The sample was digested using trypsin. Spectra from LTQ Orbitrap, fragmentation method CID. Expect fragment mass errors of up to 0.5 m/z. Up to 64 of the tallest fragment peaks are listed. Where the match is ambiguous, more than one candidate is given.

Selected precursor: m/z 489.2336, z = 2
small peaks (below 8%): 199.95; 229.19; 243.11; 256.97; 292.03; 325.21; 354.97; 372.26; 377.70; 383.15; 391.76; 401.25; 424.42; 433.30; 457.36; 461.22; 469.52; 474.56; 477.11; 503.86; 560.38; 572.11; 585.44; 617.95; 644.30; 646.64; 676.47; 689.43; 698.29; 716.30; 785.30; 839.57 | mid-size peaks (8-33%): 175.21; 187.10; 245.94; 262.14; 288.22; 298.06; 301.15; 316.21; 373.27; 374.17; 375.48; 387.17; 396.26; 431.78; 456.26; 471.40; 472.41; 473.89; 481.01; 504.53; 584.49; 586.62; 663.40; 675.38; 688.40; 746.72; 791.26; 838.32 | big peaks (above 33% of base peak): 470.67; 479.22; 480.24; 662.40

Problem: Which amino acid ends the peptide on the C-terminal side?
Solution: R, that is, arginine.

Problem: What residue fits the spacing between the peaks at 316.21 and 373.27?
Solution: The step is 57.06; glycine (G) has residue mass 57.02 and matches it.

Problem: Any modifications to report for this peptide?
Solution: No modifications to list.

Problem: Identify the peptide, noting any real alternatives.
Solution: DAEGTELSR (99%)

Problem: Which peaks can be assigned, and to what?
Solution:
  175.21 y1
  187.10 b2
  262.14 y2
  288.22 a3
  298.06 b3-H2O
  316.21 b3
  373.27 b4
  375.48 y3
  396.26 y7 2+
  431.78 y8 2+
  456.26 b5-H2O
  457.36 b5-H2O M+1
  480.24 p-H2O 2+
  504.53 y4
  644.30 y6-H2O
  662.40 y6
  663.40 y6 M+1
  698.29 b7-H2O
  716.30 b7
  785.30 b8-H2O
  791.26 y7